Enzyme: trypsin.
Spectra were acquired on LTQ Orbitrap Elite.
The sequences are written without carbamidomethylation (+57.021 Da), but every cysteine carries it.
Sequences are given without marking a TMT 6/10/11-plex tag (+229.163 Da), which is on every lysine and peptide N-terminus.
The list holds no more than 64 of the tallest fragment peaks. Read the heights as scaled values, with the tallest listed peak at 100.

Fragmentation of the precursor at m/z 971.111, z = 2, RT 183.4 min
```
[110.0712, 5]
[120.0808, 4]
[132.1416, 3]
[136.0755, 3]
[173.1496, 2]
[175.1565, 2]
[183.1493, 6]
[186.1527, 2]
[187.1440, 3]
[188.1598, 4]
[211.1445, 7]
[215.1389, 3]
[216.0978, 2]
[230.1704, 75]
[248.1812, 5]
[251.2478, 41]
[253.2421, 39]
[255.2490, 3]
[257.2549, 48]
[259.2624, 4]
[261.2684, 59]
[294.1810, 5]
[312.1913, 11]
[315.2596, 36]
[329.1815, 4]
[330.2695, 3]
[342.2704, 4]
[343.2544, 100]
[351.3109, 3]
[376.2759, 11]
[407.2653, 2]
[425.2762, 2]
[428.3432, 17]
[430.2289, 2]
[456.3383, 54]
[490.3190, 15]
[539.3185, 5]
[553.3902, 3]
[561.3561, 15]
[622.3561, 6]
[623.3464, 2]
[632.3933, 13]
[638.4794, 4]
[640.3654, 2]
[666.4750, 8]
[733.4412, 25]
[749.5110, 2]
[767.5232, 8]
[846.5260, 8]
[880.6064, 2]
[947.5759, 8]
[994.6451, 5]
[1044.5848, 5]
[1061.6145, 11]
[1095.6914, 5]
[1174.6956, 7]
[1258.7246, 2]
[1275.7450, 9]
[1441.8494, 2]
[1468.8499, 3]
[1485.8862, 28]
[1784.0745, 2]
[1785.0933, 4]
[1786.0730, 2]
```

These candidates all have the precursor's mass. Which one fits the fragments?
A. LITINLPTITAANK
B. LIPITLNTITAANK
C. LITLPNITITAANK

Candidate B: LIPITLNTITAANK.

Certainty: almost certain, 99%
Explained peaks:
| m/z | ion |
|---|---|
| 376.2759 | y_1 |
| 490.3190 | y_2 |
| 561.3561 | y_3 |
| 632.3933 | y_4 |
| 733.4412 | y_5 |
| 846.5260 | y_6 |
| 947.5759 | y_7 |
| 1061.6145 | y_8 |
| 1174.6956 | y_9 |
| 1275.7450 | y_10 |
| 1485.8862 | y_12 |
| 343.2544 | b_1 |
| 456.3383 | b_2 |
| 553.3902 | b_3 |
| 666.4750 | b_4 |
| 767.5232 | b_5 |
| 880.6064 | b_6 |
| 994.6451 | b_7 |
| 1095.6914 | b_8 |
| 1044.5848 | y_8-NH3 |
| 1258.7246 | y_10-NH3 |
| 1468.8499 | y_12-NH3 |
| 749.5110 | b_5-H2O |
| 315.2596 | a_1 |
| 428.3432 | a_2 |
| 638.4794 | a_4 |
| 183.1493 | IP-CO internal |
| 187.1440 | IT-CO internal |
| 211.1445 | IP internal |
| 215.1389 | IT internal |
| 216.0978 | NT internal |
| 294.1810 | PIT-H2O internal |
| 312.1913 | PIT internal |
| 329.1815 | TLN internal |
| 425.2762 | IPIT internal |
| 430.2289 | TLNT internal |
| 539.3185 | PITLN internal |
| 640.3654 | PITLNT internal |
| 230.1704 | intact tag |